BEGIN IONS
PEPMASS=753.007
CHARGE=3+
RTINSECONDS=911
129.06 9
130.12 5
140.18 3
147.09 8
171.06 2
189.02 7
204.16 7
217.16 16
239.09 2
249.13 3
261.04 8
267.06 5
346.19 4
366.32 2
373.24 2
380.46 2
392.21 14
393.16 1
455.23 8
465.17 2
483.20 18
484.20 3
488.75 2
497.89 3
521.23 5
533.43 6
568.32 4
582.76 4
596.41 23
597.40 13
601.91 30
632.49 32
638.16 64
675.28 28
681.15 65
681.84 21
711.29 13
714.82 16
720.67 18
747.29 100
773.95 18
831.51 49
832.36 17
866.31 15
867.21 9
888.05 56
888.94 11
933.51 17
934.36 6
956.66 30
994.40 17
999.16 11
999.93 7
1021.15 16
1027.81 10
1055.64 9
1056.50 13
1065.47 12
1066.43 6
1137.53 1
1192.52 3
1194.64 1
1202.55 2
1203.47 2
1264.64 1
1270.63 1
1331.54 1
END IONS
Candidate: SEEHIDSKEHAKESEEMGGK
Match probability: 0.99
PTMs: none
Molecular formula: C91H145N27O38S
Share of listed intensity explained: 79%
Cleavages seen: 15 of 19
Protein: Microtubule-associated protein 2 (Map2, P20357)
Location: 969-988
Protein's organism: Mus musculus
Neutral mass: 2255.999 Da
Identified fragments: 129.06 y1-H2O+, 147.09 y1+, 189.02 a2+, 204.16 y2+, 217.16 b2+, 261.04 y3+, 346.19 b3+, 392.21 y4+, 393.16 y4+ isotope, 483.20 b4+, 484.20 b4+ isotope, 497.89 y9++, 521.23 y5+, 533.43 y10++, 568.32 a5+, 596.41 b5+, 601.91 y11++, 632.49 b11++, 638.16 y17+++, 681.15 y18+++, 711.29 b6+, 747.29 parent-H2O+++, 773.95 y14++, 831.51 y15++, 866.31 y8+, 867.21 y8+ isotope, 888.05 y16++, 933.51 b16++, 956.66 y17++, 994.40 y9+, 999.16 b17++, 1021.15 y18++, 1027.81 b18++, 1055.64 b9+, 1065.47 y10+, 1066.43 y10+ isotope, 1192.52 b10+, 1202.55 y11+, 1203.47 y11+ isotope, 1331.54 y12+

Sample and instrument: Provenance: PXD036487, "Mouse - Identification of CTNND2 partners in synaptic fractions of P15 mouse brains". The sample derives from Mus musculus. Conditions of this sample: strain: Swiss; material: brain synaptic membrane fraction; time: postnatal day 15. Peptides were generated by digestion with trypsin. Acquired on Orbitrap Fusion with HCD. Low-resolution MS/MS; allow 0.5 m/z on fragment masses.